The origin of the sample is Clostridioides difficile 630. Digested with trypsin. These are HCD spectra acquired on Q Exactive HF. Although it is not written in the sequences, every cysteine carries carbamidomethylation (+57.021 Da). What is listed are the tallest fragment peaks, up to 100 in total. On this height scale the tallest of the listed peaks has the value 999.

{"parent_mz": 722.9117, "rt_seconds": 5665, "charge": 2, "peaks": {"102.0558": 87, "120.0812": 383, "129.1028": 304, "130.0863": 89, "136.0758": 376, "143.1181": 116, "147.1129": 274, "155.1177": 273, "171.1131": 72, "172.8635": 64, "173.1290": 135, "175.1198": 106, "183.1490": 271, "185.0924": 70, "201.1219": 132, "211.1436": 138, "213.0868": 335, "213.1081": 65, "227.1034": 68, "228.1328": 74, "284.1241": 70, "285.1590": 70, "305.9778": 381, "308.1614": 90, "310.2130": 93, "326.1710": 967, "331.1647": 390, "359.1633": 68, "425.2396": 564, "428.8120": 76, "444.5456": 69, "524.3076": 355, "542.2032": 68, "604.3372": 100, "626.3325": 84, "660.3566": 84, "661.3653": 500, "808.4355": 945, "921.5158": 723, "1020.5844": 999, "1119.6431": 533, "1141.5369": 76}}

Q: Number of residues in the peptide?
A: The peptide is 14 residues long.

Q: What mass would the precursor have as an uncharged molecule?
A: Applying (m/z − 1.00728) × 2 yields 1443.809 Da.

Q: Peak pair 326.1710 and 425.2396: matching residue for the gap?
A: With a residue mass of 99.0684, valine (V) matches the gap of 99.0686.

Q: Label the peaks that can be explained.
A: y1 (175.1198); y6 (604.3372); y7 (661.3653); y8 (808.4355); y9 (921.5158); y10 (1020.5844); y11 (1119.6431); b2 (213.0868); b3 (326.1710); b4 (425.2396); b5 (524.3076); b3-H2O (308.1614); a2 (185.0924); IG-CO internal (143.1181); IG internal (171.1131); SI-CO internal (173.1290); PI-CO internal (183.1490); SI internal (201.1219); PI internal (211.1436); PIV internal (310.2130); Imm-F (120.0812)

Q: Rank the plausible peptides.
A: DPIVVLFGATSIGR
ID confidence: secure, 99%

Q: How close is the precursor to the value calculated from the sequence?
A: The calculated m/z equals 722.9116; accordingly, the error equals +0.2 ppm.

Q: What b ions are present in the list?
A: b2, b3, b4 and b5.